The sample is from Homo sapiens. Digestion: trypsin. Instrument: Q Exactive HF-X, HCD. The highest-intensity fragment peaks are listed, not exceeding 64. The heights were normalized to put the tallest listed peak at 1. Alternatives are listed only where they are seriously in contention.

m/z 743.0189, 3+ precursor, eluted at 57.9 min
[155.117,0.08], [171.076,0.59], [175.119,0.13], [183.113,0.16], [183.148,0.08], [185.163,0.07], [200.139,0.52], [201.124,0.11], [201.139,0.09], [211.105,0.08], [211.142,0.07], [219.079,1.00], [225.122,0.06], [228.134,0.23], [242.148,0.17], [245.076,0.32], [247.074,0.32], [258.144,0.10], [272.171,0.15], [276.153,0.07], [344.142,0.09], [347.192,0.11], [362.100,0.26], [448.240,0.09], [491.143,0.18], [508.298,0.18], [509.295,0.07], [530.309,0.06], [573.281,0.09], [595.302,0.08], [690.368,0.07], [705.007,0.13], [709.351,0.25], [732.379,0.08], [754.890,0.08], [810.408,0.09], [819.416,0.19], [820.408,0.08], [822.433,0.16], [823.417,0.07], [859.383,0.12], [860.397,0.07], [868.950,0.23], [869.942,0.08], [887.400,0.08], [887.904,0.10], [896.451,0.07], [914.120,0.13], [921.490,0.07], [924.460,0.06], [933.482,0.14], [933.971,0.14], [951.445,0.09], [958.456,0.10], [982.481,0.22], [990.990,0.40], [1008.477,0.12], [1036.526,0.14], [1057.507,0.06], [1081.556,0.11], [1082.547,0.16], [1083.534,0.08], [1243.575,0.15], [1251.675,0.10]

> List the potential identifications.
DMDEVEEKSKDVINFTAEK
Posterior probability: 99%
Close rivals: none in contention

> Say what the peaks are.
200.139: int. IN-CO
219.079: a2
228.134: int. IN
245.076: int. DE
247.074: b2
258.144: y2-H2O
276.153: y2
344.142: int. DEV
347.192: y3
362.100: b3
448.240: y4
491.143: b4
595.302: y5
690.368: y12^2+
709.351: y6
754.890: y13^2+
810.408: y14-H2O^2+
819.416: y14^2+
822.433: y7
868.950: y15^2+
921.490: y8
924.460: y16-H2O^2+
933.482: y16^2+
982.481: y17-NH3^2+
990.990: y17^2+
1036.526: y9
1251.675: y11